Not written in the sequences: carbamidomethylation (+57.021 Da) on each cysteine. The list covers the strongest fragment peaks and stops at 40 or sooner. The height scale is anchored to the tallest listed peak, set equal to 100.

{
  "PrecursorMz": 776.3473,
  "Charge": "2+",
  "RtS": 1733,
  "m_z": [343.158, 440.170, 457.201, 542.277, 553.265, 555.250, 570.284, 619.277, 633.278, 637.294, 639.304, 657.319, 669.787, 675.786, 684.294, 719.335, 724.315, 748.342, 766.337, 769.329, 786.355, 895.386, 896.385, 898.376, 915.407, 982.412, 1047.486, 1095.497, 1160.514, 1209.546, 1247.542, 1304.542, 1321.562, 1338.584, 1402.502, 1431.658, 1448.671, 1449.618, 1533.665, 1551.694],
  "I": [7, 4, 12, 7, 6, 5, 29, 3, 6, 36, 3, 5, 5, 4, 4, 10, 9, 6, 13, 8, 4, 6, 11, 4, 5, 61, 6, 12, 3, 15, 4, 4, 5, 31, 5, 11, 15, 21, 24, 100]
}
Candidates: {"NVENLSEEPFDMK": 0.99}
Calculated mass: 1550.6923 Da; Error: -7.9 ppm; Intensity explained: 74%; From protein: Lon protease homolog, mitochondrial (PIM1, A0A9W4UK69); Precursor neutral mass: 1550.680 Da; Termini: one end was not made by the enzyme; Residues the ladder does not order: P9-K13
Peaks accounted for:
b3	343.158
b4-NH3	440.170
b4	457.201
b5-NH3	553.265
b5	570.284
y5-H2O	619.277
y5	637.294
b6-H2O	639.304
b6	657.319
y11(2+)	669.787
y12(2+)	719.335
y6-H2O	748.342
y6	766.337
b7-NH3	769.329
b7	786.355
y7	895.386
b8-NH3	898.376
b8	915.407
y8	982.412
y9	1095.497
y10	1209.546
y11-NH3	1321.562
y11	1338.584
p	1551.694

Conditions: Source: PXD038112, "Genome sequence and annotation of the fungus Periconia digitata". The origin of the sample is Periconia digitata. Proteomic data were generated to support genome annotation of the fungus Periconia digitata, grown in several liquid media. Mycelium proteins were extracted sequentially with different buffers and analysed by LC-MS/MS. Conditions of this sample: strain: Y3 (CNCM I-4278); material: mycelium. Cleavage enzyme: trypsin. Measured on timsTOF Pro.